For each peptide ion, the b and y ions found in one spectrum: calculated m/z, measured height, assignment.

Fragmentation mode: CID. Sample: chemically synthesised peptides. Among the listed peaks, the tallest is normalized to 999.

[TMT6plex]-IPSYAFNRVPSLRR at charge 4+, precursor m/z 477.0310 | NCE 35
<pre>
175.12 | 280 <y_1>
222.66 | 30 <y_3++>
314.70 | 90 <y_5++>
331.22 | 50 <y_2>
333.21 | 30 <y_8+++>
343.25 | 539 <b_1>
364.23 | 70 <y_6++>
382.23 | 240 <y_9+++>
405.91 | 490 <y_10+++>
440.31 | 30 <b_2>
442.28 | 30 <y_7++>
444.30 | 40 <y_3>
460.26 | 250 <y_11+++>
489.27 | 60 <y_12+++>
499.30 | 250 <y_8++>
521.62 | 999 <y_13+++>
527.34 | 869 <b_3>
531.34 | 70 <y_4>
572.84 | 500 <y_9++>
577.67 | 909 <b_13+++>
589.83 | 220 <b_8++>
608.36 | 889 <y_10++>
628.39 | 150 <y_5>
639.36 | 150 <b_9++>
689.89 | 150 <y_11++>
690.40 | 679 <b_4>
727.46 | 20 <y_6>
731.41 | 100 <b_11++>
733.40 | 160 <y_12++>
761.44 | 220 <b_5>
781.93 | 260 <y_13++>
787.95 | 110 <b_12++>
908.51 | 10 <b_6>
</pre>

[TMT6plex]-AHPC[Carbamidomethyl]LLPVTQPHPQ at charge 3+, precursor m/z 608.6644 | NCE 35
<pre>
244.13 | 60 <y_2>
301.21 | 30 <b_1>
348.18 | 220 <b_4++>
381.19 | 10 <y_3>
403.71 | 10 <y_7++>
404.72 | 869 <b_5++>
438.27 | 500 <b_2>
452.24 | 240 <y_8++>
461.26 | 919 <b_6++>
478.24 | 100 <y_4>
508.78 | 300 <y_9++>
509.79 | 60 <b_7++>
535.32 | 70 <b_3>
559.32 | 270 <b_8++>
565.32 | 629 <y_10++>
645.34 | 10 <y_11++>
673.88 | 60 <b_10++>
693.86 | 509 <y_12++>
695.35 | 150 <b_4>
707.35 | 140 <y_6>
722.40 | 10 <b_11++>
762.39 | 150 <y_13++>
790.93 | 120 <b_12++>
806.42 | 50 <y_7>
808.43 | 50 <b_5>
839.46 | 20 <b_13++>
903.47 | 999 <y_8>
921.52 | 220 <b_6>
1016.55 | 70 <y_9>
1018.57 | 10 <b_7>
1129.64 | 20 <y_10>
</pre>

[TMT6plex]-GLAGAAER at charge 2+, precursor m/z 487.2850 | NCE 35
<pre>
175.12 | 420 <y_1>
252.13 | 40 <y_5++>
287.19 | 170 <b_1>
304.16 | 20 <y_2>
375.20 | 40 <y_3>
400.28 | 200 <b_2>
446.24 | 50 <y_4>
471.31 | 250 <b_3>
503.26 | 120 <y_5>
528.33 | 230 <b_4>
574.29 | 230 <y_6>
599.37 | 589 <b_5>
670.41 | 669 <b_6>
687.38 | 110 <y_7>
799.45 | 999 <b_7>
</pre>

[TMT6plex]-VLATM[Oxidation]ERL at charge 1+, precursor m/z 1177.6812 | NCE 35
<pre>
329.24 | 10 <b_1>
417.25 | 50 <y_3>
442.32 | 110 <b_2>
513.36 | 150 <b_3>
564.28 | 20 <y_4>
614.41 | 130 <b_4>
665.33 | 20 <y_5>
736.37 | 90 <y_6>
761.44 | 60 <b_5>
849.45 | 40 <y_7>
890.49 | 709 <b_6>
1046.59 | 999 <b_7>
</pre>

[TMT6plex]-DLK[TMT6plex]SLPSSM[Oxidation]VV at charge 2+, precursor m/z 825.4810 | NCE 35
<pre>
345.20 | 125 <b_1>
458.28 | 62 <b_2>
508.33 | 187 <b_5++>
556.86 | 62 <b_6++>
600.37 | 125 <b_7++>
635.31 | 437 <y_6>
643.89 | 312 <b_8++>
653.39 | 62 <y_10++>
717.41 | 624 <b_9++>
748.39 | 62 <y_7>
766.94 | 999 <b_10++>
815.54 | 125 <b_3>
902.57 | 125 <b_4>
1015.66 | 624 <b_5>
1305.76 | 125 <y_10>
</pre>

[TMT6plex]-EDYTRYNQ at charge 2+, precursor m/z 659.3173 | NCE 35
<pre>
261.12 | 36 <y_2>
359.21 | 144 <b_1>
424.18 | 24 <y_3>
447.73 | 229 <b_5++>
474.24 | 975 <b_2>
529.26 | 120 <b_6++>
580.28 | 48 <y_4>
586.28 | 999 <b_7++>
637.30 | 578 <b_3>
681.33 | 60 <y_5>
738.35 | 144 <b_4>
844.39 | 831 <y_6>
894.45 | 36 <b_5>
959.42 | 180 <y_7>
1171.56 | 36 <b_7>
</pre>